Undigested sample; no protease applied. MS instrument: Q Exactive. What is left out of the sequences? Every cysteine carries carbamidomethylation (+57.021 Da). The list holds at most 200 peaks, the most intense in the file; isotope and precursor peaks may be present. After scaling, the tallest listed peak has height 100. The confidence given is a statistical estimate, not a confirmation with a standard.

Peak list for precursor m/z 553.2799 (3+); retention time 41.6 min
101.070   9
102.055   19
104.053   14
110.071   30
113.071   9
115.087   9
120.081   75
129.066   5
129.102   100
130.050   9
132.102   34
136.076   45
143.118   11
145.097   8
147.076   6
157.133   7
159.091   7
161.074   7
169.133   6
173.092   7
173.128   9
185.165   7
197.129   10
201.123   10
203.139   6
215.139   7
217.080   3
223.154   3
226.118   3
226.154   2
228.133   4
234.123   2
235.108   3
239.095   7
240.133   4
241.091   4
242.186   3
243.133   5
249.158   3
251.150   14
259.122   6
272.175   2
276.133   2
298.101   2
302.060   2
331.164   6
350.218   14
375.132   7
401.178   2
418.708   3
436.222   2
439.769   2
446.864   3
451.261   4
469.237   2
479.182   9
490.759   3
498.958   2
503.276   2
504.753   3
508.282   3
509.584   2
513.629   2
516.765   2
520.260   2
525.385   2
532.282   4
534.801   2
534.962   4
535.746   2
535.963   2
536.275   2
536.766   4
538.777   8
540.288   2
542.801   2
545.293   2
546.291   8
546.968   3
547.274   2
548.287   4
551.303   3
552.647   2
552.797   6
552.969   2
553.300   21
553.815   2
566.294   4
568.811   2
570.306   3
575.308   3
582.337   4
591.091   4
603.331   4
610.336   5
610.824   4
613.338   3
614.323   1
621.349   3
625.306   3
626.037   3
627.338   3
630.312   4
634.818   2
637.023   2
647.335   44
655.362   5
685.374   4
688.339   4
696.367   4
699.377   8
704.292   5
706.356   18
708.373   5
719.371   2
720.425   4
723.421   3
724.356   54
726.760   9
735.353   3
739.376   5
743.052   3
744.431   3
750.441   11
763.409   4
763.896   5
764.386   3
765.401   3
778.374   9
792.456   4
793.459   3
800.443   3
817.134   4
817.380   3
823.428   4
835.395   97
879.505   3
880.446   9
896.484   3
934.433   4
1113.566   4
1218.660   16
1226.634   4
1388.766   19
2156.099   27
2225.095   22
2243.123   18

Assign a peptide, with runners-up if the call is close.
LHVTDTGVGMTREEL
P(correct): 99%

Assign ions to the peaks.
mz,ion
132.102,y1
546.291,y4
647.335,y5
778.374,y6
835.395,y7
251.150,b2
350.218,b3
451.261,b4
566.294,b5
724.356,b7
823.428,b8
880.446,b9
634.818,b12++
243.133,y2-H2O
630.312,y5-NH3
817.380,y7-H2O
548.287,b5-H2O
706.356,b7-H2O
223.154,a2
696.367,a7
547.274,parent-H2O+++
102.055,imm(E)
104.053,imm(M)
110.071,imm(H)